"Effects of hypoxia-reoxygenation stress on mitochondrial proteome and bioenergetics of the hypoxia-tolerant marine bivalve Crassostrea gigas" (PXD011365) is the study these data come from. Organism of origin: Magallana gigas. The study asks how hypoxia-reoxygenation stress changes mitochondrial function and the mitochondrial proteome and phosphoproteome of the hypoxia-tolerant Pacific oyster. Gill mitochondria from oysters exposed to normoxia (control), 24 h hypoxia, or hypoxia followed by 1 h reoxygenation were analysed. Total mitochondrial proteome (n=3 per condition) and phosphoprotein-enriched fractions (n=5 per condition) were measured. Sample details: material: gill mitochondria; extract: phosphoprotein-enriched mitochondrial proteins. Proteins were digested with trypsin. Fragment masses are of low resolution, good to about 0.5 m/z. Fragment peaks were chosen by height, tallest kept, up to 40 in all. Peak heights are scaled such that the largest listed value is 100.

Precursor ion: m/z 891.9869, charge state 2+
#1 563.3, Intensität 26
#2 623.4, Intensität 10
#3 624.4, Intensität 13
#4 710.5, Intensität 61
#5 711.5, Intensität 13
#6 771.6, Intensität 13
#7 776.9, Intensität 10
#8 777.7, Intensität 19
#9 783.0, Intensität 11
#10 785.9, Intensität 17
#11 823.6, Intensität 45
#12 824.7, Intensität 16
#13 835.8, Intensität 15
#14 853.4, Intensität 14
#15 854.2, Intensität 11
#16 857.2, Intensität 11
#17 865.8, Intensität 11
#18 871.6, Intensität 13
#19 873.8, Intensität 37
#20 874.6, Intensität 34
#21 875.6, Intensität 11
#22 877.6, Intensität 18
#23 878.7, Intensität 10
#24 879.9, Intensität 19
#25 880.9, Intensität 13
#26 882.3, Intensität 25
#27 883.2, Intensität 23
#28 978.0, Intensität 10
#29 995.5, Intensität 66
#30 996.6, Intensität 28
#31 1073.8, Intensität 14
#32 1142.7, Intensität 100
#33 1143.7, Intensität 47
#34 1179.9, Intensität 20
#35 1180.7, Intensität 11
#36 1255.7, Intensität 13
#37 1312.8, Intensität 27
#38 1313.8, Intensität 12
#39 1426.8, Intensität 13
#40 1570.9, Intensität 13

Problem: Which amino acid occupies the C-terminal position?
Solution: Residue: lysine (K).

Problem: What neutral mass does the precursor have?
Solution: 1781.959 Da, found by subtracting 1.00728 from the m/z and multiplying the difference by 2.

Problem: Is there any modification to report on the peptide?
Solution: Negative.

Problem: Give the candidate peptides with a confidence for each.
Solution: LVGSNGLFTAIFSELSK
P(correct): 99%

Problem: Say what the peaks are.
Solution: y5+ at 563.3; y6+ at 710.5; y7+ at 823.6; y9+ at 995.5; y10+ at 1142.7; y11+ at 1255.7; y12+ at 1312.8; y13+ at 1426.8; y15+ at 1570.9; y15++ at 785.9; y16++ at 835.8; b11+ at 1073.8; y8-NH3+ at 877.6; b7-H2O+ at 623.4; b7-NH3+ at 624.4; b8-NH3+ at 771.6; b9-H2O+ at 871.6; y6+ iso1 at 711.5; y7+ iso1 at 824.7; y8-NH3+ iso1 at 878.7; y9+ iso1 at 996.6; y10+ iso1 at 1143.7; y12+ iso1 at 1313.8

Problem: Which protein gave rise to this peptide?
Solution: Uncharacterized protein (A0A8W8IX81), residues 48 to 64 (not unique: other genes encoding it, 1).